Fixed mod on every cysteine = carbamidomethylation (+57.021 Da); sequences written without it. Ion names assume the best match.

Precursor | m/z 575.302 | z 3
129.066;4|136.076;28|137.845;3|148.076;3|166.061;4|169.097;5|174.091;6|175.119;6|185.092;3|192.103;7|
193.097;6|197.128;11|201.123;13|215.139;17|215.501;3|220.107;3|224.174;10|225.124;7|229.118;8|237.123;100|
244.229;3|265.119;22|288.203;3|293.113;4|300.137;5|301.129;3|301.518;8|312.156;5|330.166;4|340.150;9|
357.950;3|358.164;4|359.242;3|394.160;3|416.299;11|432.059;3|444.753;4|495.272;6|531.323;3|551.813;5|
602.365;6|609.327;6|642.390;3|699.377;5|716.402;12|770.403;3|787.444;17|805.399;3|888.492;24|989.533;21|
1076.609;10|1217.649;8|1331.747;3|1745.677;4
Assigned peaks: 136.08 = imm(Y), 175.12 = y1, 197.13 = int(LT-H2O), 201.12 = int(ID-CO), 215.14 = int(LT), 229.12 = int(ID), 237.12 = a2, 265.12 = b2, 288.20 = y2, 293.11 = int(YE), 312.16 = int(DLT-H2O), 330.17 = int(DLT), 394.16 = b3, 416.30 = y3, 444.75 = y8^2, 495.27 = y9^2, 531.32 = y4, 551.81 = y10^2, 602.37 = y5, 609.33 = y11^2, 699.38 = y6-NH3, 716.40 = y6, 770.40 = y7-NH3, 787.44 = y7, 888.49 = y8, 989.53 = y9, 1217.65 = y11
Best candidate: TYEIDLTTANADKLR
ID confidence: 99%
Mods: none | Elemental formula: C74H122N20O27 | Monoisotopic mass: 1722.8788 Da | Matched intensity: 74% | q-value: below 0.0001 | Protein: Lsr2 family protein (OGH68_20570, A0ABY6IBP0) | Protein positions: 30-44 | Protein's organism: Streptomyces peucetius | Precursor neutral mass: 1722.884 Da | Order not shown by the fragments: T1-Y2

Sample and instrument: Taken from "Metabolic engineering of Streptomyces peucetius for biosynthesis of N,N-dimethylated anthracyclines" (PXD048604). Sample organism: Streptomyces peucetius subsp. caesius. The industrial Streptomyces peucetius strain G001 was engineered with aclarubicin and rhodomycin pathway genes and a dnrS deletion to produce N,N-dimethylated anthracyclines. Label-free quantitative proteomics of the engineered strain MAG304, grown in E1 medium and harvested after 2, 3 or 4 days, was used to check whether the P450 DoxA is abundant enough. Cleaved with trypsin. Fragmentation by HCD; spectra measured on Q Exactive HF.